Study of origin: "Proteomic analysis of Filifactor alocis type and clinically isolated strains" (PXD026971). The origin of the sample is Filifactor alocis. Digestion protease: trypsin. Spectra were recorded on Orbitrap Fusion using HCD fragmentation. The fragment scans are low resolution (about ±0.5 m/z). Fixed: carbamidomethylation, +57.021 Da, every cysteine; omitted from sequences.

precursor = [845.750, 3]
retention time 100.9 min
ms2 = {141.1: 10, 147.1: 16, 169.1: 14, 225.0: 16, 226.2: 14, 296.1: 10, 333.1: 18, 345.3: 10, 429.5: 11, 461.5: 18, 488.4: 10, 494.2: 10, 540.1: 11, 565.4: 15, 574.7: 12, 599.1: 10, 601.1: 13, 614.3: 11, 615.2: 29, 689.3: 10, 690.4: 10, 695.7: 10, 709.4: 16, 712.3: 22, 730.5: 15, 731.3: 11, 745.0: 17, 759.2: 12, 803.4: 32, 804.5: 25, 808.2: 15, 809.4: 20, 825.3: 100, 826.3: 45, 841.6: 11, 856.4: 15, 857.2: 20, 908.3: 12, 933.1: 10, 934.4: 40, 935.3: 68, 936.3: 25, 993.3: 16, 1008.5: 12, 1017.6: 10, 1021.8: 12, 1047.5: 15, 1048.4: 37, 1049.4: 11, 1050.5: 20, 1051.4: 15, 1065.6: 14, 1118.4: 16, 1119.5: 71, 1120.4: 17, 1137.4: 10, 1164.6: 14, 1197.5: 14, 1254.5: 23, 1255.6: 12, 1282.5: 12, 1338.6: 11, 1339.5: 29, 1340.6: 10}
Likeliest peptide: SHAGFDPLPAGFGYAIMNDIQSVK (very strong, 99%)
Modifications: none
Calculated mass: 2534.2264 Da
Source protein: Acetylornithine aminotransferase (argD, D6GTY0)
Residues: 159-182
Observed mass: 2534.228 Da
Order taken from the database: S1-H2, G4-D6, P9-A10, D19-Q21, S22-V23
Peaks accounted for:
* 147.1 = y1
* 225.0 = b2
* 296.1 = b3
* 333.1 = y3
* 345.3 = y6++
* 599.1 = b12++
* 615.2 = b6
* 689.3 = y6
* 709.4 = b14++
* 712.3 = b7
* 745.0 = b15++
* 803.4 = y7
* 825.3 = b8
* 826.3 = b8 isotope
* 856.4 = y16++
* 934.4 = y8
* 993.3 = b10
* 1047.5 = y9
* 1050.5 = b11
* 1051.4 = b11 isotope
* 1118.4 = y10
* 1197.5 = b12
* 1254.5 = b13
* 1255.6 = b13 isotope
* 1338.6 = y12